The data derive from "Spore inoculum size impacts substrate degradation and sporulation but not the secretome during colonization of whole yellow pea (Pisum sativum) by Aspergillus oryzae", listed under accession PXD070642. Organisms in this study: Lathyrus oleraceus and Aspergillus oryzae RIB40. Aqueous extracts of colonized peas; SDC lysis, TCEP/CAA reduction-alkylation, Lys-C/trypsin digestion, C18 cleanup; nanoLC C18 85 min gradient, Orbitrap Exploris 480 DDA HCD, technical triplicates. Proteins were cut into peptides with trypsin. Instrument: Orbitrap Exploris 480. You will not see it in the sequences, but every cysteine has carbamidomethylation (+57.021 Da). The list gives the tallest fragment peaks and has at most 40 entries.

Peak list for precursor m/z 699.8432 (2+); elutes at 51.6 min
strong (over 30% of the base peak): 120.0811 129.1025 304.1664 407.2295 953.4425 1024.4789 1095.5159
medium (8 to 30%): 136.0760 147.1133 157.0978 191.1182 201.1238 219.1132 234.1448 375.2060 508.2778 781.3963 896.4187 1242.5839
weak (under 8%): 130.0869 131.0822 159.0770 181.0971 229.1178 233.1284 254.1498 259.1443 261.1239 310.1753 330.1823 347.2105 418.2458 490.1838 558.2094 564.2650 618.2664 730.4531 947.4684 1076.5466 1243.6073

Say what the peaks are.
147.1133	y1
310.1753	y2
407.2295	y3
508.2778	y4
781.3963	y6
896.4187	y7
953.4425	y8
1024.4789	y9
1095.5159	y10
1242.5839	y11
157.0978	b2
304.1664	b3
375.2060	b4
130.0869	y1-NH3
129.1025	a2
347.2105	a4
191.1182	int(FA-CO)
219.1132	int(FA)
233.1284	int(PY-CO)
261.1239	int(PY)
120.0811	immonium F
136.0760	immonium Y

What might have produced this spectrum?
GVFAAGDCITPYK (0.90)